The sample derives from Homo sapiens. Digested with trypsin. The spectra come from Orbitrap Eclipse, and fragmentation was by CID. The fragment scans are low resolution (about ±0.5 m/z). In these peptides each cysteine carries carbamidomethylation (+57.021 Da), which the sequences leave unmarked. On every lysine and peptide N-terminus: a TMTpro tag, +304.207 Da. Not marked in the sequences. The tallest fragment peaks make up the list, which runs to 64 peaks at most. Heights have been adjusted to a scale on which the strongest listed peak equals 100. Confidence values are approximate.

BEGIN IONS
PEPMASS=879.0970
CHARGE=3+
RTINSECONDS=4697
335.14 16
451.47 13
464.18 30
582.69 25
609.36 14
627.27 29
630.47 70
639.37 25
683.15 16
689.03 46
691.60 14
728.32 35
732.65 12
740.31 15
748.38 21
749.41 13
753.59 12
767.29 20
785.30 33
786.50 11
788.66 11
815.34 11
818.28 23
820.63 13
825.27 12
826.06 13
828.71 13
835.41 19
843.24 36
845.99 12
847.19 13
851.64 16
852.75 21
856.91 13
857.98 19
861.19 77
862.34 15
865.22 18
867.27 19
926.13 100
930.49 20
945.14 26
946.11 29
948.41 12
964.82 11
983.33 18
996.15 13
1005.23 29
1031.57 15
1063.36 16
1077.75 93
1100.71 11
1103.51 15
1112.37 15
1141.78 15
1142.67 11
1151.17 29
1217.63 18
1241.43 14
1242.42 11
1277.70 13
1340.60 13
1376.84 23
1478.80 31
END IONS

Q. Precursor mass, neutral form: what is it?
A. The value is 2634.269 Da, the product of (m/z − 1.00728) and 3.

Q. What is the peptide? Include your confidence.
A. AASTISIDTLVEEDTGTYECR (99%)

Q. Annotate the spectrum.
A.
m/z 335.14: y2 +CR
m/z 464.18: y3 +E
m/z 627.27: y4 +Y
m/z 728.32: y5 +T
m/z 785.30: y6 +G
m/z 630.47: y10++
m/z 748.38: b5
m/z 1277.70: b10
m/z 639.37: b10++
m/z 1376.84: b11 +V
m/z 689.03: b11++
m/z 753.59: b12++ +E
m/z 818.28: b13++ +E
m/z 926.13: b15++ +DT
m/z 1005.23: b17++ +GT
m/z 1151.17: b19++ +YE
m/z 767.29: y6-H2O
m/z 983.33: y8-H2O
m/z 1112.37: y9-H2O
m/z 1241.43: y10-H2O
m/z 930.49: b7-H2O
m/z 996.15: b17-H2O++
m/z 1077.75: b18-H2O++
m/z 835.41: b6 or y14-H2O++
m/z 749.41: b5 isotope
m/z 786.50: y6 isotope
m/z 1242.42: y10-H2O isotope

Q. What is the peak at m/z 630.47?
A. At m/z 630.47 the ion is y10++, which denotes the last 10 residues (EEDTGTYECR), charge 2+.